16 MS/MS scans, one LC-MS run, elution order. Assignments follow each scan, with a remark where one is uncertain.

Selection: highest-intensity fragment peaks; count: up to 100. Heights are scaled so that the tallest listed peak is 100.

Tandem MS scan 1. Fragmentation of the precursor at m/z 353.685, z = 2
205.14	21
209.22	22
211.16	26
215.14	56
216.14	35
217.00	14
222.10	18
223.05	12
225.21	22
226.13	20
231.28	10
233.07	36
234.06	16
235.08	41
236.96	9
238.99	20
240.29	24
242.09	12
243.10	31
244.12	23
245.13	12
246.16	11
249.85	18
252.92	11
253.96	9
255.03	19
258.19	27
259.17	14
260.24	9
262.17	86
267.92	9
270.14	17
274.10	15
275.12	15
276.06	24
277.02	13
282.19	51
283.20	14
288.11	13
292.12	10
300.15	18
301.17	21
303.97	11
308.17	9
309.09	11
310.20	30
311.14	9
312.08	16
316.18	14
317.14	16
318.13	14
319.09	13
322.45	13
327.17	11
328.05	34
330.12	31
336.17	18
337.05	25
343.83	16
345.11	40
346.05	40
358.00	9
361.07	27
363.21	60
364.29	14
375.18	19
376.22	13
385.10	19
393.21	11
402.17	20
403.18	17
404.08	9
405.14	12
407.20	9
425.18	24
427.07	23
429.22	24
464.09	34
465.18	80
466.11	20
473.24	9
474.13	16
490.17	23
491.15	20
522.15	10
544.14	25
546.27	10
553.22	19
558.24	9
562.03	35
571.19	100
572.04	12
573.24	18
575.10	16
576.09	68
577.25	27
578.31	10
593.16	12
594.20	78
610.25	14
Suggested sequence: unknown

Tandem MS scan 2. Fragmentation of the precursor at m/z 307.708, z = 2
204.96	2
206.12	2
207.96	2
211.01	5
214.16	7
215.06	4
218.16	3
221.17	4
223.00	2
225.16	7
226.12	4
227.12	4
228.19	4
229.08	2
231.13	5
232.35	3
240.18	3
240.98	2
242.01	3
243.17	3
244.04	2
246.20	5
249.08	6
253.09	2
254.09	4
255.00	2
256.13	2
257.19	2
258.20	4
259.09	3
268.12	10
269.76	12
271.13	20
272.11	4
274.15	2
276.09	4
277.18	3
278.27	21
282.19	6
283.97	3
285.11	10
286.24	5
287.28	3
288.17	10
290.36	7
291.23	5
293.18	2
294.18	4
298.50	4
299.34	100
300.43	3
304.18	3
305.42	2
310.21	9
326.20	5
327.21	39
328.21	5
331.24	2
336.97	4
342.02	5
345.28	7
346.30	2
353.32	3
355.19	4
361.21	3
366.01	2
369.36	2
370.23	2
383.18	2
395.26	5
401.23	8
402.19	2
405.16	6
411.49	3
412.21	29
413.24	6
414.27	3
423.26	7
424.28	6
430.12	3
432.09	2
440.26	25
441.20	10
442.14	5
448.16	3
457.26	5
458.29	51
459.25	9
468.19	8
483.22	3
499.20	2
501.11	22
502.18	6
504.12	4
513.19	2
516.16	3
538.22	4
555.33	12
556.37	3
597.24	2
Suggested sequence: none found

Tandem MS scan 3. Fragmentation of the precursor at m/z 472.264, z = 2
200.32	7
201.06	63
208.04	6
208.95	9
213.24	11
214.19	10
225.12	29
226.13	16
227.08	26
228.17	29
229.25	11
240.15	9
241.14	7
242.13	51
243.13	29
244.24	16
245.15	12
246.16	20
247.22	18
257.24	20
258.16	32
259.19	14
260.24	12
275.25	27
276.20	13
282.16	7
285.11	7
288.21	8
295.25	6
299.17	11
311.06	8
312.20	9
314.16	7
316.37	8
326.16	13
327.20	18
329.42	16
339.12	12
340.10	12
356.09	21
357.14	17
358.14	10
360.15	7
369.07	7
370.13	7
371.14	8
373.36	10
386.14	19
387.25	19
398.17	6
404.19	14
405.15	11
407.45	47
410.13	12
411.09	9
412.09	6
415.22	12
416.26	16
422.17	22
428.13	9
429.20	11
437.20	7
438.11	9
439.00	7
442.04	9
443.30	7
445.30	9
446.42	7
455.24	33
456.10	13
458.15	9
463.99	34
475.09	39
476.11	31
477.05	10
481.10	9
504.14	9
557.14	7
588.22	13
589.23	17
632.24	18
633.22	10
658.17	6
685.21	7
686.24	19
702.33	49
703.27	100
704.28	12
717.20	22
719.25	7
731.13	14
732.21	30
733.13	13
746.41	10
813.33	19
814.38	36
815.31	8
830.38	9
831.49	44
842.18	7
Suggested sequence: IQNIAEQK
Certainty: near certain, 98%
PTMs: none | Protein match: Sporulation kinase A (kinA, P16497) | Protein positions: 328-335
Peak assignments: 225.12 (b2-NH3), 242.13 (b2), 275.25 (y2), 339.12 (b3-NH3), 356.09 (b3), 404.19 (y3), 475.09 (y4), 588.22 (y5), 702.33 (y6), 830.38 (y7)

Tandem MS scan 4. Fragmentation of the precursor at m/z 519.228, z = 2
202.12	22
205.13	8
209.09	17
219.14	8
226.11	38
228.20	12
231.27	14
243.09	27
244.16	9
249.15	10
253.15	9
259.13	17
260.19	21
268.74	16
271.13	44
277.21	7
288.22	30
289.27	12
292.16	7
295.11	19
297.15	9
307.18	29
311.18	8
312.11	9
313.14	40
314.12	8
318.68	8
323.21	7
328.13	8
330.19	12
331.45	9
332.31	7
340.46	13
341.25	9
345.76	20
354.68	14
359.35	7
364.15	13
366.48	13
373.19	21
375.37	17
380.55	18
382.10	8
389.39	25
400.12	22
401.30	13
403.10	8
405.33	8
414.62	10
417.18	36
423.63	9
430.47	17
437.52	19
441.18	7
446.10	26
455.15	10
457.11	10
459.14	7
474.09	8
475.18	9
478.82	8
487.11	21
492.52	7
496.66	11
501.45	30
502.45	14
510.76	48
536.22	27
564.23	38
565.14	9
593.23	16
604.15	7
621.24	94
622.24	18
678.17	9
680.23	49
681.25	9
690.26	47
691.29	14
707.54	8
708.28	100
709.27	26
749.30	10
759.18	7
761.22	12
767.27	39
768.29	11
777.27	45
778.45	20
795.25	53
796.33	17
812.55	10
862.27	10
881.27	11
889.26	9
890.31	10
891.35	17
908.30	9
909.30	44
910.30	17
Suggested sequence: unassigned

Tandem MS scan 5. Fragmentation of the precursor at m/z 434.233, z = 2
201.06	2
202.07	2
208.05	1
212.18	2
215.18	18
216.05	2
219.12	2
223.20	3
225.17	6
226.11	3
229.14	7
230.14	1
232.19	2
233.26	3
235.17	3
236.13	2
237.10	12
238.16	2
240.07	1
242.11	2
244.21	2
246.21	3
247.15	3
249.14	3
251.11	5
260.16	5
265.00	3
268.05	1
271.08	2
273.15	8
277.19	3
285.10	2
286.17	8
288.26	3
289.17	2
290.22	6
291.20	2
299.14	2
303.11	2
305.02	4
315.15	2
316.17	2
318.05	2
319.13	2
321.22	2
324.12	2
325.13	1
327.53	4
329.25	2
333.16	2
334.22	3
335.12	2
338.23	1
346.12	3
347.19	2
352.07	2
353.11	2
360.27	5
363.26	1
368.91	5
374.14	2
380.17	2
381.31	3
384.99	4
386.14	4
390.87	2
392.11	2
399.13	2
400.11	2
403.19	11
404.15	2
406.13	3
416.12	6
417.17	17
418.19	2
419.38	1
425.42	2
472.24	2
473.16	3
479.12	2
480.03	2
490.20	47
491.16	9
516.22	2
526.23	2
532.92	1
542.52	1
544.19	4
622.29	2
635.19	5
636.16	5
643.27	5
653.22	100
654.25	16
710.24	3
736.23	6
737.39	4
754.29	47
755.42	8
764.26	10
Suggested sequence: TLYLSDR
Certainty: long shot, 30%
Peak assignments: 215.18 (b2), 290.22 (y2), 472.24 (y4-H2O), 490.20 (y4), 653.22 (y5), 654.25 (y5 13C)

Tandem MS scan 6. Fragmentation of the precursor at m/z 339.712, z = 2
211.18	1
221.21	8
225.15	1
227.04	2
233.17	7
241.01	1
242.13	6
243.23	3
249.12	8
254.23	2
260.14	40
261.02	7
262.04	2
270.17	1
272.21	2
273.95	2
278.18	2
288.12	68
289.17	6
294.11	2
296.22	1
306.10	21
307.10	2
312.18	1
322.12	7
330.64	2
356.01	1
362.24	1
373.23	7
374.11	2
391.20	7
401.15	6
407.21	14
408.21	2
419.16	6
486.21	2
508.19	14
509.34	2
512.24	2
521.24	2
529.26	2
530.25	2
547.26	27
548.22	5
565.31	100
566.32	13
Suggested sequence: no confident match

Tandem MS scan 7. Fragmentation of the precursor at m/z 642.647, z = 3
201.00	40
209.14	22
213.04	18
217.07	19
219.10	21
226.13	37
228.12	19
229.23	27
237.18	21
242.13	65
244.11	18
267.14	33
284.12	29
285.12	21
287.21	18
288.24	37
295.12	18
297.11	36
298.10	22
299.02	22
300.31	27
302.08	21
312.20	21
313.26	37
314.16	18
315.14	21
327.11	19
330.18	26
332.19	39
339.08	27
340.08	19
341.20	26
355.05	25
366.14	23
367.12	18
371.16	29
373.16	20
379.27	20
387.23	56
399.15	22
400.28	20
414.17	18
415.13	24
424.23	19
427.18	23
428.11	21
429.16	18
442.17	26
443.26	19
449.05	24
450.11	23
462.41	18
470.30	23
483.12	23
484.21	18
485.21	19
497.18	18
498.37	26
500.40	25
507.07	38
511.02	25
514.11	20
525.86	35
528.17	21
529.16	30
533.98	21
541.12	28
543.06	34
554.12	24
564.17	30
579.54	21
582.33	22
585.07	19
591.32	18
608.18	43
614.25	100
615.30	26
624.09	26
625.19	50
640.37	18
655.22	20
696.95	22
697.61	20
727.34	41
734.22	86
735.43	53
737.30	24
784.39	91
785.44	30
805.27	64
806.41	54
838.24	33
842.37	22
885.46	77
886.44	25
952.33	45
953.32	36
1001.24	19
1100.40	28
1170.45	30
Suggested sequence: not identified

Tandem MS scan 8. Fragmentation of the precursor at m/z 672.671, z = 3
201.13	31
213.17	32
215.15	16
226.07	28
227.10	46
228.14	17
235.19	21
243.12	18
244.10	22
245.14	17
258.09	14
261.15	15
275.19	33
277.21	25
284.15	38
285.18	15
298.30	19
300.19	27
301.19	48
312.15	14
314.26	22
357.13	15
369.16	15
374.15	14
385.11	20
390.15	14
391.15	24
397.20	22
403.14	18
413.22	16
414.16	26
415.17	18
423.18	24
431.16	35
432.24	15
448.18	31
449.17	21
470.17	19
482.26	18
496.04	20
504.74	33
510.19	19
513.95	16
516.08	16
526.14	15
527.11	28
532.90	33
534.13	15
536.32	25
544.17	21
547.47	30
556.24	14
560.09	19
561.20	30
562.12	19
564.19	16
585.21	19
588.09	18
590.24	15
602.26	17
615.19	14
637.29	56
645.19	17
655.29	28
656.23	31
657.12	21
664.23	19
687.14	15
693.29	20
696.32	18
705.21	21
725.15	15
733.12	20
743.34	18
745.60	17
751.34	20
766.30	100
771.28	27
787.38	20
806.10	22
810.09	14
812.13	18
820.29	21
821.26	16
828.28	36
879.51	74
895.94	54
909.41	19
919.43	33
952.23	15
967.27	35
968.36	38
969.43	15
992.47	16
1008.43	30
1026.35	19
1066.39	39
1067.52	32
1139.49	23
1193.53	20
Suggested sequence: unknown

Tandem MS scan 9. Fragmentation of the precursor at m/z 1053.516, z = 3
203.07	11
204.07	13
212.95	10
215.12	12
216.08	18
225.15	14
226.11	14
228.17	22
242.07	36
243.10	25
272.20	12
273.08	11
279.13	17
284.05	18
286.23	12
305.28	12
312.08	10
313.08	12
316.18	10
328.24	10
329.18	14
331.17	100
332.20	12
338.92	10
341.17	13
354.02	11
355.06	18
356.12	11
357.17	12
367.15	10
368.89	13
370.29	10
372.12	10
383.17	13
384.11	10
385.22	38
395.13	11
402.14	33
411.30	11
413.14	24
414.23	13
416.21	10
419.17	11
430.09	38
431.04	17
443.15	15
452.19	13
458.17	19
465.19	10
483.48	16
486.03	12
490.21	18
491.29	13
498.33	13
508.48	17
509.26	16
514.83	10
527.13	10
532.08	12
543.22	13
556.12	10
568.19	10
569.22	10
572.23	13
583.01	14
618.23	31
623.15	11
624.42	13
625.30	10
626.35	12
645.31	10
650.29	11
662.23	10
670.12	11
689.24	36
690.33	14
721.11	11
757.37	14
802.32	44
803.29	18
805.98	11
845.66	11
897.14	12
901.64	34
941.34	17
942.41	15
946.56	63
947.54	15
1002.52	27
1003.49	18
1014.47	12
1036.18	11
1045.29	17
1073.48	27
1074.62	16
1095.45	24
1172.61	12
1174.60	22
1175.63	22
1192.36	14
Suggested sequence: unidentified

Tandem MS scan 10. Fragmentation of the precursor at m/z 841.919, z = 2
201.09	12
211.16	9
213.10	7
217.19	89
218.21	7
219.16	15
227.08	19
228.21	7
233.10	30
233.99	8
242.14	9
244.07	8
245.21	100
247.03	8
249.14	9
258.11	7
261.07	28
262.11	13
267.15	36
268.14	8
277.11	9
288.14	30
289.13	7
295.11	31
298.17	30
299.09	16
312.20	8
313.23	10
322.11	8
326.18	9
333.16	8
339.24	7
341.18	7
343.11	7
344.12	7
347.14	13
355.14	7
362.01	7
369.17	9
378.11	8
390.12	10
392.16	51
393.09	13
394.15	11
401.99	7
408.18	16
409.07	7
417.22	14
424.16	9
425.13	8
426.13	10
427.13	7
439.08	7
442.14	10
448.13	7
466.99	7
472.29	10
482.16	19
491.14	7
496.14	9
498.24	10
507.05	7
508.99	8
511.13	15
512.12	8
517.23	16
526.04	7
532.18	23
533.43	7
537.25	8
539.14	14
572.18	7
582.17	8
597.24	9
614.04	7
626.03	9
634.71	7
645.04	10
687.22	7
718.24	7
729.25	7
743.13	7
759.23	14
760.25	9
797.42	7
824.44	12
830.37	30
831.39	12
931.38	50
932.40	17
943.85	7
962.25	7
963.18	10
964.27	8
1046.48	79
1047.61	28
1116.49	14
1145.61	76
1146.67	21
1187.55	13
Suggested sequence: not identified

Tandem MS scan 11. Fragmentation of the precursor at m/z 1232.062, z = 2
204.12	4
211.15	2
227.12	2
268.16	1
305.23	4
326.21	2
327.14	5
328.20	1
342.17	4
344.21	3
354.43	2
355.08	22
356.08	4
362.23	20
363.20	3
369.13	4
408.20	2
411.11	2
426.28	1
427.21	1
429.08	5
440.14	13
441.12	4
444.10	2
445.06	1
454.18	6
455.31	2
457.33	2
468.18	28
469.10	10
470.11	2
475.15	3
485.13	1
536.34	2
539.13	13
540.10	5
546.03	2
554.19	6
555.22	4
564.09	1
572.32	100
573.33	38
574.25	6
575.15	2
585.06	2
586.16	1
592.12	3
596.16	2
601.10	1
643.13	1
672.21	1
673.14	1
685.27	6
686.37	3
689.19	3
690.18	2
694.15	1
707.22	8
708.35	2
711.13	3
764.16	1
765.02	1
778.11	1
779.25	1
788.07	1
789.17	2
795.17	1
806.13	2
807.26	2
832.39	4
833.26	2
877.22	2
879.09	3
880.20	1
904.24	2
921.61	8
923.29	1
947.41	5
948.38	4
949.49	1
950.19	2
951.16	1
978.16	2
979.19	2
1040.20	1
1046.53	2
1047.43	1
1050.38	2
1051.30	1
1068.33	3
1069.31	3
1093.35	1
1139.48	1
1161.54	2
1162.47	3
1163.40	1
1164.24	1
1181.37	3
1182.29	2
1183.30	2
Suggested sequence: no confident match

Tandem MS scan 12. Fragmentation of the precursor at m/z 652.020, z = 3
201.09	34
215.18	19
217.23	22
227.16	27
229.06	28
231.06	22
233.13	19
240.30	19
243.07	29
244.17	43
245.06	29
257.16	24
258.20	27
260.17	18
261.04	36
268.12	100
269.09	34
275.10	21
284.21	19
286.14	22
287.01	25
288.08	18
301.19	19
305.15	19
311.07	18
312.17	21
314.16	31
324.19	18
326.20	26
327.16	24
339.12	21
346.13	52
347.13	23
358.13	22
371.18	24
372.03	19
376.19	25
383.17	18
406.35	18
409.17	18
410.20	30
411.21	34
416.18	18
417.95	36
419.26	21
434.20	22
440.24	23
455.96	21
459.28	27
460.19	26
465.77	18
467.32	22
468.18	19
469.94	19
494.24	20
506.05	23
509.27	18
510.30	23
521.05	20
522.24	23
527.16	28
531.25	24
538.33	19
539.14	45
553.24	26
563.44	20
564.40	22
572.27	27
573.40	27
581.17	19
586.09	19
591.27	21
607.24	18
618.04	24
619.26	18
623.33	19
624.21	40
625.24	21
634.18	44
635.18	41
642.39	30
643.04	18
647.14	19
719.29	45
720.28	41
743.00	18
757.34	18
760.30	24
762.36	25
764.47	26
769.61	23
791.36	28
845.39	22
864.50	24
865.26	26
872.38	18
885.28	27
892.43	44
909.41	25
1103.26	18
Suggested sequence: unknown

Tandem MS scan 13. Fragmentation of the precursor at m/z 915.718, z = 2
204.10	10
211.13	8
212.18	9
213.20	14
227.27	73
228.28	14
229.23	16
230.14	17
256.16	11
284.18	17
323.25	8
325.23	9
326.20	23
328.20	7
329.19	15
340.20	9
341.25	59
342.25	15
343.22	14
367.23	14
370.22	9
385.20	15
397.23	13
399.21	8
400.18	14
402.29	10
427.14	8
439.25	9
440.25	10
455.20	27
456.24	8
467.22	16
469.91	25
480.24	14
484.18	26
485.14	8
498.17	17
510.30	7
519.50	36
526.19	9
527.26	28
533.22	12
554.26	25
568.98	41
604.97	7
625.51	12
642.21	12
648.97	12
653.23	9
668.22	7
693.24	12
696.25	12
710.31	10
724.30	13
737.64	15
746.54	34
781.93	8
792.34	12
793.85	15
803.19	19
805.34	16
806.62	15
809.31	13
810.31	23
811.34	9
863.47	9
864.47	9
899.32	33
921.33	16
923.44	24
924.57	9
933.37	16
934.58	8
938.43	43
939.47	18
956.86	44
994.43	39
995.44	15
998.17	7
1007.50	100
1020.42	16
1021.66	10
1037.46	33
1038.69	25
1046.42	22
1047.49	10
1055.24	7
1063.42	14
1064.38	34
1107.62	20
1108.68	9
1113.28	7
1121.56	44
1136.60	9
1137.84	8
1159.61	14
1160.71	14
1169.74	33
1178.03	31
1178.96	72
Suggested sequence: unknown

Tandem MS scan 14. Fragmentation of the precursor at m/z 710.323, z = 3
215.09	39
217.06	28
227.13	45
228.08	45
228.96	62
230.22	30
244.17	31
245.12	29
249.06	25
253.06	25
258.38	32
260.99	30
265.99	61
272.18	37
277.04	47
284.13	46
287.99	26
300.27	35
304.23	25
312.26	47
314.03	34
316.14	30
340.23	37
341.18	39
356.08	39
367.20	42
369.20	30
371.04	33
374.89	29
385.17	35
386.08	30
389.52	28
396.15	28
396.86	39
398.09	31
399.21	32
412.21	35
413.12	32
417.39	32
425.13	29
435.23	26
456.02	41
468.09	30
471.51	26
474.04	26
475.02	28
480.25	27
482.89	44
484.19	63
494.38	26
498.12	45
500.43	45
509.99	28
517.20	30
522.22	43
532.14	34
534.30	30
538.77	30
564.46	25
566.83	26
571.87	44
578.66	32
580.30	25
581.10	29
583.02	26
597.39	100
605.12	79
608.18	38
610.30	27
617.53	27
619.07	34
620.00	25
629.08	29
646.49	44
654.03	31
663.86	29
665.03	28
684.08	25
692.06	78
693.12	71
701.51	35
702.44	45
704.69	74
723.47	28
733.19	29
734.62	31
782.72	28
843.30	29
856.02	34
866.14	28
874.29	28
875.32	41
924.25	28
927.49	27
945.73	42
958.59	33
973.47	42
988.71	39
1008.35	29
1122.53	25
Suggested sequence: not identified

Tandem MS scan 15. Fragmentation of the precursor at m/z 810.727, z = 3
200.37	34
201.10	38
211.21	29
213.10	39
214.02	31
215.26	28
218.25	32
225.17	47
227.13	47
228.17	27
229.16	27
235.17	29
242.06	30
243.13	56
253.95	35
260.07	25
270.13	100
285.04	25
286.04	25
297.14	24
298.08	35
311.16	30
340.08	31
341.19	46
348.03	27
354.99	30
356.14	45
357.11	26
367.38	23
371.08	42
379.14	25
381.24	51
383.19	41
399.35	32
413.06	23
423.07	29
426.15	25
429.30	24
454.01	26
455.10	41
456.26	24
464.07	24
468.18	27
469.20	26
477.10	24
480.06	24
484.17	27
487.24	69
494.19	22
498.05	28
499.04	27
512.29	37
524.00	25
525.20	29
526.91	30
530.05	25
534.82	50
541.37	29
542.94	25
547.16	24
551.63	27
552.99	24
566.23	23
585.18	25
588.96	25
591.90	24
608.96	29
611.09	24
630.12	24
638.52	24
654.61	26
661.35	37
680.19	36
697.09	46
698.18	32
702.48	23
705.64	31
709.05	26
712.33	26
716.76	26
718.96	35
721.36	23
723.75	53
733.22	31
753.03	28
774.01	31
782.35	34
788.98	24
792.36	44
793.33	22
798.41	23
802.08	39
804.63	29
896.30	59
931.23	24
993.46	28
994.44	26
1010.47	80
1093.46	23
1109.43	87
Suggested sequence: unidentified

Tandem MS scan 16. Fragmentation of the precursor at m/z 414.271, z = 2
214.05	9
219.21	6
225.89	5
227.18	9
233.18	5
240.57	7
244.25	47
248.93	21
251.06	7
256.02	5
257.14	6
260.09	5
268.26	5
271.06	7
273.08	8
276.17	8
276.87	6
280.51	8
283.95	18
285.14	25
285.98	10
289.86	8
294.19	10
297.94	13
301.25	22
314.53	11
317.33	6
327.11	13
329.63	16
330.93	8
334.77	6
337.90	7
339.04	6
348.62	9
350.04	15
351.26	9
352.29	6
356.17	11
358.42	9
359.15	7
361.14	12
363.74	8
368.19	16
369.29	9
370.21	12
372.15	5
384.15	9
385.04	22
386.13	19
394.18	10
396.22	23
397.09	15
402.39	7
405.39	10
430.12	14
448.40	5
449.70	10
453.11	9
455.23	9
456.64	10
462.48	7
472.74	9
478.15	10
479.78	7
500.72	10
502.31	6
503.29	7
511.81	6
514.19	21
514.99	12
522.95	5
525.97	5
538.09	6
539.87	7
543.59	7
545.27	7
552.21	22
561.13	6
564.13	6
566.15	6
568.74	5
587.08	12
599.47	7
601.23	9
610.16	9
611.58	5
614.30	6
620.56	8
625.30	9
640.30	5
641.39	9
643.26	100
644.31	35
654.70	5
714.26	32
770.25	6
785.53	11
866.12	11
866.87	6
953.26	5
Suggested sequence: no peptide assigned

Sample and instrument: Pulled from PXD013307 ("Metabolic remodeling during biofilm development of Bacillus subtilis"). The biological source of the sample is Bacillus subtilis subsp. subtilis NCIB 3610 = ATCC 6051 = DSM 10. Sample details: strain: NCIB 3610; material: pellicle biofilm cells; time: 32 h. The digestion used trypsin. Fragmentation | HCD. Expect fragment mass errors of up to 0.5 m/z.